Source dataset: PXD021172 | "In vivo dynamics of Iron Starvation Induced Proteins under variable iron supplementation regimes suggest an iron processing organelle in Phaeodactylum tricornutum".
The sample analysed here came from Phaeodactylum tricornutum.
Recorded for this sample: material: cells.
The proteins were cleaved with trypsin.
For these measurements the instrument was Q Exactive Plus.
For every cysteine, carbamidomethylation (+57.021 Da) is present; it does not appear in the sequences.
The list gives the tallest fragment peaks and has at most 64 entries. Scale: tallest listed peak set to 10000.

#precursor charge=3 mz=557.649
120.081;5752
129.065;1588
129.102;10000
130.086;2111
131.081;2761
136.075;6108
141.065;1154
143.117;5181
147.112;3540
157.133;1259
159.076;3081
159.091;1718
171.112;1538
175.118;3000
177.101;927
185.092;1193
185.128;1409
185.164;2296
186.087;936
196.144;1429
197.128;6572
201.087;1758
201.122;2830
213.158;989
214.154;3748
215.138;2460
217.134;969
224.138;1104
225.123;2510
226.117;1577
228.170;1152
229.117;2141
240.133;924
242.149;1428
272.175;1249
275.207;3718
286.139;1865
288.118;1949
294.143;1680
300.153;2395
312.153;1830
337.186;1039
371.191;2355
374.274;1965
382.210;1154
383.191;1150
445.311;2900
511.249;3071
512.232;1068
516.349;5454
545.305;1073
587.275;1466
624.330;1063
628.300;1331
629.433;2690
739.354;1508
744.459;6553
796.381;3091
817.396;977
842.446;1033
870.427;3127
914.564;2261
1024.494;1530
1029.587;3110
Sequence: QLSAELDGLDIAAVKK
Assignment confidence: 99%
Mods: none
Molecular formula: C73H127N19O25
Matched intensity: 50%
Bond coverage: 10 of 15
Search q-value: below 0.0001
Protein match: Alanine--tRNA ligase (PTTT1_LOCUS14719, A0A8J9T9Q1)
Residues: 618-633
Protein's organism: Phaeodactylum tricornutum
Measured neutral mass: 1669.925 Da
Order taken from the database: Q1-L2, S3-L6, G8-L9
Peak assignments:
129.10	y1-H2O
130.09	y1-NH3
147.11	y1
214.15	a2
224.14	b2-H2O
225.12	b2-NH3
242.15	b2
275.21	y2
286.14	LDG internal
288.12	SAE internal
300.15	DIA internal
312.15	b3-NH3
371.19	DIAA internal
374.27	y3
382.21	b4-H2O
383.19	b4-NH3
445.31	y4
511.25	b5-H2O
512.23	b5-NH3
516.35	y5
624.33	b6-H2O
629.43	y6
739.35	b7-H2O
744.46	y7
796.38	b8-H2O
914.56	y9
1024.49	b10-H2O
1029.59	y10